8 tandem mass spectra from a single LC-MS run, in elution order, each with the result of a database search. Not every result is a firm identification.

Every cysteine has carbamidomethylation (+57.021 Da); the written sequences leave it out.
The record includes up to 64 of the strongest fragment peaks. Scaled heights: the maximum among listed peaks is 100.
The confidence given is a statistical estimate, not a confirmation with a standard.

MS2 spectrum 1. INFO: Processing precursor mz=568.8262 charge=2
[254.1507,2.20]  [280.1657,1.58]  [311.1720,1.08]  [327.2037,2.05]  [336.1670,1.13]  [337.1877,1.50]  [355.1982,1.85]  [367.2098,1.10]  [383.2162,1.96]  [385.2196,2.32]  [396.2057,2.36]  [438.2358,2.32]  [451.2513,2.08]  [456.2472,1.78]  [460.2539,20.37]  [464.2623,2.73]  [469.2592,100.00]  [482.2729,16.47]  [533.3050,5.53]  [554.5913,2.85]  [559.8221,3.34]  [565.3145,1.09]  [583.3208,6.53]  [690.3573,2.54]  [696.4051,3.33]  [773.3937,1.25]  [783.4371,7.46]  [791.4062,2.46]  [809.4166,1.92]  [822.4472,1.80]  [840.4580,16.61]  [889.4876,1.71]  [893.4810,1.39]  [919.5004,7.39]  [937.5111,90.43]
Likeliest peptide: AKPGSITPHTK
Estimated confidence: 99%
Other possibilities: n/a
PTMs: none
Molecular formula: C50H85N15O15
Monoisotopic mass: 1135.6350 Da
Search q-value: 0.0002
Cleavage: one end was not made by the enzyme
Peak identities: 385.2196: y3 | 482.2729: y4 | 583.3208: y5 | 696.4051: y6 | 783.4371: y7 | 840.4580: y8 | 937.5111: y9 | 469.2592: y9^2+ | 533.3050: y10^2+ | 889.4876: b9 | 367.2098: y3-H2O | 464.2623: y4-H2O | 565.3145: y5-H2O | 383.2162: y7-H2O^2+ | 822.4472: y8-H2O | 919.5004: y9-H2O | 460.2539: y9-H2O^2+ | 280.1657: b3-NH3 | 337.1877: b4-NH3 | 559.8221: prec-H2O^2+ | 336.1670: int. TPH | 355.1982: int. PGSI | 456.2472: int. PGSIT

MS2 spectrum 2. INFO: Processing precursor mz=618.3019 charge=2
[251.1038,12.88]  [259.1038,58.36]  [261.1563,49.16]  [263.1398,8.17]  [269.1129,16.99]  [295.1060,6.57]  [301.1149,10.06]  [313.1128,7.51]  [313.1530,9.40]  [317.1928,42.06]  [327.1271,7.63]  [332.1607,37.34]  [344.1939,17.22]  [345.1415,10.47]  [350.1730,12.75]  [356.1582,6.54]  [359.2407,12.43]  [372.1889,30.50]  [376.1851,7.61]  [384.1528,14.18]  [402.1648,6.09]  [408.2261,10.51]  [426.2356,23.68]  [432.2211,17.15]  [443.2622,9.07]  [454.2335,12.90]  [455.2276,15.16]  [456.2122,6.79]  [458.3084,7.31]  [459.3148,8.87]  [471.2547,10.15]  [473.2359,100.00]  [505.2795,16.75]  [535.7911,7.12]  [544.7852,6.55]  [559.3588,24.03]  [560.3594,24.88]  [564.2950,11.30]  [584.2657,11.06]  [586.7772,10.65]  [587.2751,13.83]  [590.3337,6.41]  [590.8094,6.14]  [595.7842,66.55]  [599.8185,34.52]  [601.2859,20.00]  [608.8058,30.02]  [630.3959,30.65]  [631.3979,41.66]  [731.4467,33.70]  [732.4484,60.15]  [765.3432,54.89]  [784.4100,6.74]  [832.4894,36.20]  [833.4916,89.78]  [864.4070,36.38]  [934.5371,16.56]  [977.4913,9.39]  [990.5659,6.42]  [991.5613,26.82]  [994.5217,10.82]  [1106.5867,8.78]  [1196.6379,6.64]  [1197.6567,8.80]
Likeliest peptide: SGNLVYEPN(+0.98)NK
Estimated confidence: 75%
Other possibilities: SGNLVYEPNN(+0.98)K (prob. 10%)
Same sequence; the site is what is uncertain.
Peak identities under the best match: 261.1563: y2 | 376.1851: y3 | 473.2359: y4 | 765.3432: y6 | 864.4070: y7 | 977.4913: y8 | 259.1038: b3 | 372.1889: b4 | 471.2547: b5 | 455.2276: y4-H2O | 456.2122: y4-NH3 | 584.2657: y5-H2O | 454.2335: b5-NH3 | 344.1939: a4 | 443.2622: a5

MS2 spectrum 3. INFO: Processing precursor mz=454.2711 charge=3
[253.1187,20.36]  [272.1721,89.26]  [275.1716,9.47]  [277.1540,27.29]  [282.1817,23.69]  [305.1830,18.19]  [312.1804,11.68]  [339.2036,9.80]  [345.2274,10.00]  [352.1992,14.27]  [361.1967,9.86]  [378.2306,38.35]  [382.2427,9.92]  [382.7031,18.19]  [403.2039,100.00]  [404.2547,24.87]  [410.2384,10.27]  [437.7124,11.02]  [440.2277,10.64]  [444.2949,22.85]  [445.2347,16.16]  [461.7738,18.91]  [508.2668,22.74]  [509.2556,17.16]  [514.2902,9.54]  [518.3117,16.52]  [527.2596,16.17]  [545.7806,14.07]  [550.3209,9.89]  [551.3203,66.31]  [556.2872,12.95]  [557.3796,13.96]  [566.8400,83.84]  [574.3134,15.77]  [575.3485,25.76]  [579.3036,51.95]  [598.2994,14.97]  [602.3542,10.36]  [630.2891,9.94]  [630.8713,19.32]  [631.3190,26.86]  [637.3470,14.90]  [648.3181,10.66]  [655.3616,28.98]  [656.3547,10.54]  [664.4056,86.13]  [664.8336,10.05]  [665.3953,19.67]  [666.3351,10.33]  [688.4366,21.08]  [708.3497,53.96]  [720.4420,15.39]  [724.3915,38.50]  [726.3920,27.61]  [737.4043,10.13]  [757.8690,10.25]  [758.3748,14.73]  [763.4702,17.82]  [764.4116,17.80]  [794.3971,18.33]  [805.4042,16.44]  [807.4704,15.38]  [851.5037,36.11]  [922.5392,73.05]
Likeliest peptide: VGAPIAYLTAKGAK selected as M+1
Estimated confidence: 99%
Other possibilities: n/a
PTMs: none
Molecular formula: C63H106N16O17
Monoisotopic mass: 1358.7922 Da
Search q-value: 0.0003
Peak identities: 275.1716: y3 | 575.3485: y6 | 688.4366: y7 | 851.5037: y8 | 922.5392: y9 | 461.7738: y9^2+ | 518.3117: y10^2+ | 566.8400: y11^2+ | 378.2306: y11^3+ | 602.3542: y12^2+ | 630.8713: y13^2+ | 282.1817: int. API | 339.2036: int. GAPI

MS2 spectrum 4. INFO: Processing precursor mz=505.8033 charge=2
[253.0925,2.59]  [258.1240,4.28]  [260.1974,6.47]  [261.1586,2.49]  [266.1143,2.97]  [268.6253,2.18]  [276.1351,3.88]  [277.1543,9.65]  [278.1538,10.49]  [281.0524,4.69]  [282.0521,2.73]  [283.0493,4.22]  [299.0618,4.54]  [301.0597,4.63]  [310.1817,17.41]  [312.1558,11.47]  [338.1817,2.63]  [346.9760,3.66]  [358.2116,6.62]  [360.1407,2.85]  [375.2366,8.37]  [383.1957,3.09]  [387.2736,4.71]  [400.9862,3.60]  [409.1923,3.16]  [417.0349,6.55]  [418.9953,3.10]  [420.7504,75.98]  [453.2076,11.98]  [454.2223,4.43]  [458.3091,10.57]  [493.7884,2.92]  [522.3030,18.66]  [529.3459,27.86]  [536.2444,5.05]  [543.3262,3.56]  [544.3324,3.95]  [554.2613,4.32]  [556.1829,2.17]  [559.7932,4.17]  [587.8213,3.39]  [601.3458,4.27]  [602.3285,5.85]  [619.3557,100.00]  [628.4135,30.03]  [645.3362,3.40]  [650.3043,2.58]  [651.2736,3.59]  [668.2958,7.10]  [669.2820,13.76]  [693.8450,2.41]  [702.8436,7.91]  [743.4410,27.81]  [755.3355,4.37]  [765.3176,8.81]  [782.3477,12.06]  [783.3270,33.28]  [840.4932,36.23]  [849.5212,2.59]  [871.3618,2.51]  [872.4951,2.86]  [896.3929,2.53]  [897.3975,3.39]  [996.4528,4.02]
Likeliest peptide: AVPDVAAVLR
Estimated confidence: 99%
Other possibilities: n/a
PTMs: none
Molecular formula: C45H79N13O13
Monoisotopic mass: 1009.5920 Da
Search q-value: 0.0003
Cleavage: one end was not made by the enzyme
Peak identities: 387.2736: y3 | 458.3091: y4 | 529.3459: y5 | 628.4135: y6 | 743.4410: y7 | 840.4932: y8 | 420.7504: y8^2+ | 383.1957: b4 | 312.1558: int. VPD

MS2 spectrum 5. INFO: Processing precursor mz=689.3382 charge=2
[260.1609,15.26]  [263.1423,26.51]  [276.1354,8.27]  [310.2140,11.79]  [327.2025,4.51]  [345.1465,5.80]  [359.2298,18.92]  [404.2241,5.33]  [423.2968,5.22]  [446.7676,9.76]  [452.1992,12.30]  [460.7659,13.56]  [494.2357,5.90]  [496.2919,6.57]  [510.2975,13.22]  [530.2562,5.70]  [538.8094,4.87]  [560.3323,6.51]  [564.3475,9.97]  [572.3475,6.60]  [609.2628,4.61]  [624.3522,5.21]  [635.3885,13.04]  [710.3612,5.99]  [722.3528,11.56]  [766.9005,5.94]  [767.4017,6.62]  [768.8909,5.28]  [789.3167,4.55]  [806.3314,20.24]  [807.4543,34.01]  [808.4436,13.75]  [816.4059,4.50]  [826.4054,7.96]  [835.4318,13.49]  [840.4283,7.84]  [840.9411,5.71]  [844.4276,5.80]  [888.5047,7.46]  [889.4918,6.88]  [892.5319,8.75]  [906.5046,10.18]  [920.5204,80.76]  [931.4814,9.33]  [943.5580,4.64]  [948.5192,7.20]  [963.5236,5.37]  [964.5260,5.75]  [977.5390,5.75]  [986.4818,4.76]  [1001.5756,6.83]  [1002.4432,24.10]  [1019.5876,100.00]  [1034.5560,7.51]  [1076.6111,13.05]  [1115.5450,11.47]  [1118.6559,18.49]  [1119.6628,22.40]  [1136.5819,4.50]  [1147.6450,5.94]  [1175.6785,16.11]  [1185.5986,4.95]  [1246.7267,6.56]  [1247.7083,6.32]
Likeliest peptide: FQSQEGEPVLLM
Estimated confidence: 60%
Other possibilities: anything else (prob. 40%)
Peak identities: 263.1423: y2 | 572.3475: y5 | 276.1354: b2 | 806.3314: b7 | 1002.4432: b9 | 1115.5450: b10 | 789.3167: b7-NH3

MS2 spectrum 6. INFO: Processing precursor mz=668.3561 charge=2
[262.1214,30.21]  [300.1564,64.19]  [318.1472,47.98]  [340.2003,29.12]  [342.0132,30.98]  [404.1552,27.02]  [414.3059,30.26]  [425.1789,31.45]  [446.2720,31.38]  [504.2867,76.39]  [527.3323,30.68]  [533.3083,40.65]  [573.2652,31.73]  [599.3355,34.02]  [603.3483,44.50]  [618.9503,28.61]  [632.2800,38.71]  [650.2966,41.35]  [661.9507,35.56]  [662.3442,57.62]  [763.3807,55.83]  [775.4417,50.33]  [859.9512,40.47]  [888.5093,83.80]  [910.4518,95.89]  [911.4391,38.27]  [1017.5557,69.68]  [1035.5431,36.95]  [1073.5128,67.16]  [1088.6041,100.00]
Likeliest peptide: M(+15.99)VAELLESWLK selected as M+1
Estimated confidence: 99%
Other possibilities: n/a
PTMs: oxidation on M1
Molecular formula: C61H99N13O18S
Monoisotopic mass: 1333.6952 Da
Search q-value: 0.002
Peak identities: 446.2720: y3 | 533.3083: y4 | 662.3442: y5 | 775.4417: y6 | 888.5093: y7 | 1017.5557: y8 | 1088.6041: y9 | 318.1472: b3 | 300.1564: int. VAE

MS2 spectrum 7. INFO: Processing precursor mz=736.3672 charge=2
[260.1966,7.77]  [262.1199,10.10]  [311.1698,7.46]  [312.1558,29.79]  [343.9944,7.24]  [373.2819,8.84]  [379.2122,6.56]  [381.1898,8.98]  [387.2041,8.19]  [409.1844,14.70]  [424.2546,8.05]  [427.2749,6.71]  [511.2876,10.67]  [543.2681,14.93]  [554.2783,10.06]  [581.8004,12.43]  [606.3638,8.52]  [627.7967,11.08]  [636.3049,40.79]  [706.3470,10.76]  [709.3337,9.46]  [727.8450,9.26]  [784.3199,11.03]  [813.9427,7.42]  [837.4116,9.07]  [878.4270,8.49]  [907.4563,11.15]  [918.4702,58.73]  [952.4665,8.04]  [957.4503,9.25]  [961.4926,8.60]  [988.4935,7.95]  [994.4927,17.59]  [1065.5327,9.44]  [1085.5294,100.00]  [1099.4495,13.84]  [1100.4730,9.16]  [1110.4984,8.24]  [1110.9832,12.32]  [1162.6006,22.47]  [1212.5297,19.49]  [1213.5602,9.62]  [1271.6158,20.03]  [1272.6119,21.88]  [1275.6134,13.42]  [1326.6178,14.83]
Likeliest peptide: SLWPYDWELIK plus a sodium ion in place of a proton (+21.982 Da), site not determined
Estimated confidence: 90%
Other possibilities: n/a
Peak identities: 260.1966: y2 | 373.2819: y3 | 988.4935: y7 | 1085.5294: y8 | 543.2681: y8^2+ | 1271.6158: y9 | 636.3049: y9^2+ | 387.2041: b3 | 784.3199: b6 | 1099.4495: b8 | 1212.5297: b9 | 627.7967: y9-NH3^2+ | 727.8450: prec-NH3^2+ | 1272.6119: y9 iso1

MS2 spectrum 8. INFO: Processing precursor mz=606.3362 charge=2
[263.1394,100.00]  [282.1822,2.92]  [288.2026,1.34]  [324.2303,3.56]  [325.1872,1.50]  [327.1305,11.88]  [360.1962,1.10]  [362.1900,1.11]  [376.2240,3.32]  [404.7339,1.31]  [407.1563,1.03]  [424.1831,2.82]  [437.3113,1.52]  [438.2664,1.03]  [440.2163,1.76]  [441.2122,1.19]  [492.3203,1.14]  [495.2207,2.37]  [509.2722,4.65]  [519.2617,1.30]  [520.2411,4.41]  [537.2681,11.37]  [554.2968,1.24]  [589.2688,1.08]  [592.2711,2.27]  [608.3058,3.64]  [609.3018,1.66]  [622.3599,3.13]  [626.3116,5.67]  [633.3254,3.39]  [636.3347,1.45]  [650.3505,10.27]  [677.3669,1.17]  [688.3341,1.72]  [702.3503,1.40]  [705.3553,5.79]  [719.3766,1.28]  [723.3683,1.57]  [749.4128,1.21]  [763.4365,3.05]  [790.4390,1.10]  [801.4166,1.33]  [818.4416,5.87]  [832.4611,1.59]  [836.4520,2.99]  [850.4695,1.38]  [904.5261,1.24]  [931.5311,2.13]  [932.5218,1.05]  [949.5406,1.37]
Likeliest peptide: LSVPDNPIIPF
Estimated confidence: 65%
Other possibilities: anything else (prob. 35%)
Peak identities: 263.1394: y2 | 376.2240: y3 | 626.3116: b6 | 723.3683: b7 | 836.4520: b8 | 949.5406: b9 | 282.1822: b3-H2O | 608.3058: b6-H2O | 705.3553: b7-H2O | 818.4416: b8-H2O | 931.5311: b9-H2O | 324.2303: int. PII | 325.1872: int. NPI | 327.1305: int. PDN | 424.1831: int. PDNP | 440.2163: int. DNPI | 537.2681: int. PDNPI | 650.3505: int. PDNPII

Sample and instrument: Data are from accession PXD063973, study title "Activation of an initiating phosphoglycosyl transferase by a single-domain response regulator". The sample under study is from Myxococcus xanthus DK 1622. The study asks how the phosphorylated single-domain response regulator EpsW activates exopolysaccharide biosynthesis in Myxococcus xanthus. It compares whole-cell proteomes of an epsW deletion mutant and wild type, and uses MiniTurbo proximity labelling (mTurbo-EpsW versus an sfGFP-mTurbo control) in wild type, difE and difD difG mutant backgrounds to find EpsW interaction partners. Sample details: strain: DK1622 background; material: cells. Proteins were digested with trypsin. MS/MS on Orbitrap Exploris 480, fragmentation by HCD.